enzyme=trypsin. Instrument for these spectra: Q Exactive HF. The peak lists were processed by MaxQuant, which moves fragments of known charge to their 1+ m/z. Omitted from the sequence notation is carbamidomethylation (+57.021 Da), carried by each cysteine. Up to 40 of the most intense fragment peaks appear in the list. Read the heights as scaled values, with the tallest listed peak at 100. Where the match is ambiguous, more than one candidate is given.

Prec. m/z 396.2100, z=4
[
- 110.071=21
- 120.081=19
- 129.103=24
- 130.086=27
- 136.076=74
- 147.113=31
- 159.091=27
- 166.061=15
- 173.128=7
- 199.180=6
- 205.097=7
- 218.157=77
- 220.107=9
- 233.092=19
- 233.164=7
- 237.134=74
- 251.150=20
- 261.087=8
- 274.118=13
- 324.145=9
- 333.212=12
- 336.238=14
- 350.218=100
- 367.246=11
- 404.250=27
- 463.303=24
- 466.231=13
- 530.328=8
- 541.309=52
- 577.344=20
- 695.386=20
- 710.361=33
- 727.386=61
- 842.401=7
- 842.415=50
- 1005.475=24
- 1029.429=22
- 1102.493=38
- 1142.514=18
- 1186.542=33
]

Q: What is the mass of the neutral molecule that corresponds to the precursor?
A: 1580.811 Da, found by subtracting 1.00728 from the m/z and multiplying the difference by 4.

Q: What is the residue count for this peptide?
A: Peptide length = 13 residues.

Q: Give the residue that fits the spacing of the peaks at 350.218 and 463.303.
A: The spacing of 113.085 matches leucine or isoleucine (L/I), whose residue mass is 113.084.

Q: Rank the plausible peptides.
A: VHLINYDWHASVK (99%)

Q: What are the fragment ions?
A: y1 147.113, y3 333.212, y4 404.250, y5 541.309, y6 727.386, y7 842.415, y8 1005.475, b2 237.134, b3 350.218, b4 463.303, b5 577.344, y1-H2O 129.103, y1-NH3 130.086, y6-NH3 710.361, y9-NH3 1102.493, internal-HL 251.150, internal-WH 324.145, imm(H) 110.071, imm(Y) 136.076, imm(W) 159.091

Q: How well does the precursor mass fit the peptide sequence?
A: m/z (calc) = 396.2098; error = +0.6 ppm.

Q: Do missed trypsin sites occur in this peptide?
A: No site was missed.

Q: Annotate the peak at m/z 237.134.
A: m/z 237.134, ion b2, the first 2 residues (VH), charge 1+.